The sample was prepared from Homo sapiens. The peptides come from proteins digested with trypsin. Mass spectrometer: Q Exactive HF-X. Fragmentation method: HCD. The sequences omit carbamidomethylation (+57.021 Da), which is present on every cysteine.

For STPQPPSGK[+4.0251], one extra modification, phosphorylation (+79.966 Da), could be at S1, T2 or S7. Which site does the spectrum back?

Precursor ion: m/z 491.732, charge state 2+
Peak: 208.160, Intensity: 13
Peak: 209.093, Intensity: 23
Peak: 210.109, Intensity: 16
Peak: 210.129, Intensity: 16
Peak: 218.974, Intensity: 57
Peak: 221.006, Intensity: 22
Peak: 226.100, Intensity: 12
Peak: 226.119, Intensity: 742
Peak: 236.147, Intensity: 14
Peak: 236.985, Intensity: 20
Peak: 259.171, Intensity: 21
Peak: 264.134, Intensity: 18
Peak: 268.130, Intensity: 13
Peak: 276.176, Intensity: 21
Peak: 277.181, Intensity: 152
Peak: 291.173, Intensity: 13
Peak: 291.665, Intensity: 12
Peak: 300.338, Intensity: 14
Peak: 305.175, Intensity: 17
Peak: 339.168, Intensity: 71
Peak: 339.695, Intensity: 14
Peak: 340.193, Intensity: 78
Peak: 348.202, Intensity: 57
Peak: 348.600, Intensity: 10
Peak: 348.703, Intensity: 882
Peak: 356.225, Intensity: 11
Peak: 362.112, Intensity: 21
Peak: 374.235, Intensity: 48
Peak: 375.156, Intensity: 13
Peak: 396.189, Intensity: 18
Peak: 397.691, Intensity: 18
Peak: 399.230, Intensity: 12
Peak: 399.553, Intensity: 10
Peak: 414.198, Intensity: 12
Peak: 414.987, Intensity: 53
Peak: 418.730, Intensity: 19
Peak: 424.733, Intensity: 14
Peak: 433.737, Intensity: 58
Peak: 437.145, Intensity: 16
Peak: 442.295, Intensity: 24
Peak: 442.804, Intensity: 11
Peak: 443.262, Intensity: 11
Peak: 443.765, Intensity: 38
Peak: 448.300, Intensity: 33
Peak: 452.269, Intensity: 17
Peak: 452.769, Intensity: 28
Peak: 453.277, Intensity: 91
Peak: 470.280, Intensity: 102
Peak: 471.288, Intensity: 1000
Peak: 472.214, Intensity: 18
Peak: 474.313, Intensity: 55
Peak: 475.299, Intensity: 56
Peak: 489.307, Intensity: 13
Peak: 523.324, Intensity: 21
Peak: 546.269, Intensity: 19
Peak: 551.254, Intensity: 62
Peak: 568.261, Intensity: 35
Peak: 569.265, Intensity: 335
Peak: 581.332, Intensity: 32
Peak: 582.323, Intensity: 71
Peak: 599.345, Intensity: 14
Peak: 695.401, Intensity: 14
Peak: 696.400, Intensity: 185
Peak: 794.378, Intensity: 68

site: S7 | peptide: STPQPPS[+79.9663]GK[+4.0251]. Supporting ion data: y7^2 at 397.691, y5 at 569.265 and y7 at 794.378. Fit: S7, not T2. Ion evidence (y7^2 at 397.691, y5 at 569.265 and y7 at 794.378) fits S7, not S1.

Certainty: 0.99
Ions assigned: {"208.160": "y2", "226.119": "internal-PQ", "236.147": "y5-98^2", "268.130": "b3-18", "277.181": "y3-98", "348.703": "y7-98^2", "362.112": "internal-PPS[+79.9663]", "374.235": "y4-98", "375.156": "y3", "396.189": "b4-18", "397.691": "y7^2", "399.230": "y8-98^2", "414.198": "b4", "471.288": "y5-98", "472.214": "y4", "551.254": "y5-18", "569.265": "y5", "599.345": "y6-98", "696.400": "y7-98", "794.378": "y7"}